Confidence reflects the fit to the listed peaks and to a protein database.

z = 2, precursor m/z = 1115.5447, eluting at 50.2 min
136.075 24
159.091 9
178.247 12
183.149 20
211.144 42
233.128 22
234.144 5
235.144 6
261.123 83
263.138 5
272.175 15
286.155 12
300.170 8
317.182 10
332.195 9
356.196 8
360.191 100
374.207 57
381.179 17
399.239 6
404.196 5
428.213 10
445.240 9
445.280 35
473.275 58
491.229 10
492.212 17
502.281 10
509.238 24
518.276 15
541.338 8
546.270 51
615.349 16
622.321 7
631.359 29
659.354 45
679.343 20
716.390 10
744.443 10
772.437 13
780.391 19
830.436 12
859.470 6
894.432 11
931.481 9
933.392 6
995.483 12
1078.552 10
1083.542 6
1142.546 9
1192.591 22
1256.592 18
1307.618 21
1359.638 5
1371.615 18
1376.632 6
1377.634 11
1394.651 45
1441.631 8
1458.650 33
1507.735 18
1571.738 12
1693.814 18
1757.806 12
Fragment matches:
360.191	int(PYV)
261.123	int(PY)
473.275	b4+
374.207	b3+
546.270	int(PYVW)
659.354	b5+
1394.651	y13-CH4SO+
211.144	b2+
445.280	a4+
1458.650	y13+
631.359	a5+
136.075	immonium Y
509.238	y4+
233.128	int(PY-CO)
1192.591	y11-CH4SO+
1307.618	y12-CH4SO+
183.149	a2+
679.343	y6+
780.391	y7+
1371.615	y12+
1507.735	y14-CH4SO+
1256.592	y11+
1693.814	y15-CH4SO+
492.212	y4-NH3+
381.179	y3+
615.349	y6-CH4SO+
272.175	int(WI-CO)
772.437	b6+
1571.738	y14+
286.155	int(VW)
1757.806	y15+
830.436	y8-CH4SO+
995.483	y9+
894.432	y8+
716.390	y7-CH4SO+
1078.552	y10-CH4SO+
491.229	y4-H2O+
744.443	a6+
317.182	y3-CH4SO+
931.481	y9-CH4SO+
1142.546	y10+
159.091	immonium W
445.240	y4-CH4SO+
300.170	int(WI)
356.196	b3-H2O+
1441.631	y13-NH3+
622.321	y5+
1083.542	precursor-CH4SO++
235.144	int(YV-CO)
399.239	int(VWI)
859.470	b7+
234.144	y2+
263.138	int(YV)
Sequences that fit:
#1 IPYVWISN(deam)NFTNTGIQM(ox)SK (highly likely)
#2 IPYVWISNN(deam)FTNTGIQM(ox)SK (less likely)
Localization is not certain.
Mods: deamidation on N8 and oxidation on M17
Calculated mass: 2229.0776 Da
Precursor mass error: -1.2 ppm
Share of listed intensity explained: 92%
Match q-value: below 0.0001
Measured neutral mass: 2229.075 Da
Residues whose order the peaks leave open: I1-P2, S18-K19

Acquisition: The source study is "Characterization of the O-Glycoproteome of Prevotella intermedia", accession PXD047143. This sample is of Prevotella intermedia ATCC 25611 = DSM 20706 origin. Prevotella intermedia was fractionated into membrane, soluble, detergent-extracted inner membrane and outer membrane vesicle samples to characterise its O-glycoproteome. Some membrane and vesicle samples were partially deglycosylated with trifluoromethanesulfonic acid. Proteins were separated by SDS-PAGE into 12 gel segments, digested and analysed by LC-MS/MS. Experimental condition: strain: ATCC 25611. The protease here was trypsin. Note that the instrument was Orbitrap Fusion Lumos.